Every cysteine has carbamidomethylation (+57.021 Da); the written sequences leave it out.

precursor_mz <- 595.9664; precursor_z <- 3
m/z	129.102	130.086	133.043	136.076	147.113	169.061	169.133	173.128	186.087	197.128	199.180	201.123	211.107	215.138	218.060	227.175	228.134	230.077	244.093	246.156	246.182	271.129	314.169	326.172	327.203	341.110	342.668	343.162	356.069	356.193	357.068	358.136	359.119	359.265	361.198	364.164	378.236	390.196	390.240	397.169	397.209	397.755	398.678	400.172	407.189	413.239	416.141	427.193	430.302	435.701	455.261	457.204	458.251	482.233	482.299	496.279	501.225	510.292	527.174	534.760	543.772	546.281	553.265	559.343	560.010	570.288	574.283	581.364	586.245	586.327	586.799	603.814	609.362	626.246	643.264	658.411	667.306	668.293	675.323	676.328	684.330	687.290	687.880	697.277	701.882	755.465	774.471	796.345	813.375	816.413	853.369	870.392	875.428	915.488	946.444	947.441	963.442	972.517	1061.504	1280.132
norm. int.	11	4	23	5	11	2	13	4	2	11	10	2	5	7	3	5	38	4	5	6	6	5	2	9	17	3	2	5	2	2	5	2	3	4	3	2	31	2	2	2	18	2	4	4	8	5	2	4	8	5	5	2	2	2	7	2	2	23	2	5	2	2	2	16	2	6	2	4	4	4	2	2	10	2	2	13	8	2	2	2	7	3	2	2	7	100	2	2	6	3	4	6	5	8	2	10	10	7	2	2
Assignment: VQVQDNEGCPVEALVK selected as M+1 [0.90]
Modified residues: only the fixed ones | Monoisotopic mass: 1783.8774 Da | Matched intensity: 71% | Backbone bonds with an ion: 14 of 15 | Protein's organism: Homo sapiens | Observed mass: 1784.877 Da (M+1 peak) | Residues the ladder does not order: V1-Q2
Fragment annotation:
129.102 y1-H2O
130.086 y1-NH3
133.043 imm(C(cam))
147.113 y1
169.133 PV-CO internal
197.128 PV internal
211.107 b2-NH3
218.060 GC internal
228.134 b2
230.077 DN internal
244.093 QD internal
246.182 y2
314.169 EAL internal
326.172 PVE internal
327.203 b3
341.110 DNE-H2O internal
343.162 VQD internal
356.193 QVQ internal
358.136 QDN internal
359.119 DNE internal
359.265 y3
378.236 y7++
397.209 PVEA internal
413.239 VEAL internal
416.141 DNEG internal
430.302 y4
455.261 b4
457.204 VQDN internal
458.251 y8++
510.292 PVEAL internal
553.265 b5-NH3
559.343 y5
570.288 b5
609.362 PVEALV internal
658.411 y6
667.306 b6-NH3
684.330 b6
755.465 y7
796.345 b7-NH3
813.375 b7
853.369 b8-NH3
870.392 b8
915.488 y8
972.517 y9

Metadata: Source organism: Homo sapiens. The sample: run type: fraction series; strain: MHCC97H; material: cells; health: hepatocellular carcinoma; method: Q Exactive, data-dependent LC-MS/MS; fraction: fraction 22. Ions fragmented via HCD.